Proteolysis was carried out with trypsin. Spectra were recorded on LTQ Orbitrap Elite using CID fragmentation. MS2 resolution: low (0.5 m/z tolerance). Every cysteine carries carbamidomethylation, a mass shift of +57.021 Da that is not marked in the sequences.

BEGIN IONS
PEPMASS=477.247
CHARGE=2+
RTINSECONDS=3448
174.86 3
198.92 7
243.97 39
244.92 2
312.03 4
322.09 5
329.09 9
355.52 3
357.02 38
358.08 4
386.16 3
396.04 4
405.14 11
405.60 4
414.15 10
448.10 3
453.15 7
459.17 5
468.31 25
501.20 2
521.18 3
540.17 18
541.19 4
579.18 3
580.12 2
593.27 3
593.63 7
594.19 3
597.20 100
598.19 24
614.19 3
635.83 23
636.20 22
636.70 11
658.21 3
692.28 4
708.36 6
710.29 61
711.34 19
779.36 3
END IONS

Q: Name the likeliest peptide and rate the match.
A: SGVLGSMFR, almost certain

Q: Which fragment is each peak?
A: 322.09 [y2], 453.15 [y3], 540.17 [y4], 597.20 [y5], 710.29 [y6], 405.14 [y7²⁺], 243.97 [b3], 357.02 [b4], 414.15 [b5], 501.20 [b6], 779.36 [b8], 579.18 [y5-H2O], 692.28 [y6-H2O], 614.19 [b7-H2O], 329.09 [a4], 386.16 [a5], 468.31 [precursor-H2O²⁺], 358.08 [b4 13C], 541.19 [y4 13C], 598.19 [y5 13C], 711.34 [y6 13C]

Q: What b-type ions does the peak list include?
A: b3, b4, b5, b6 and b8.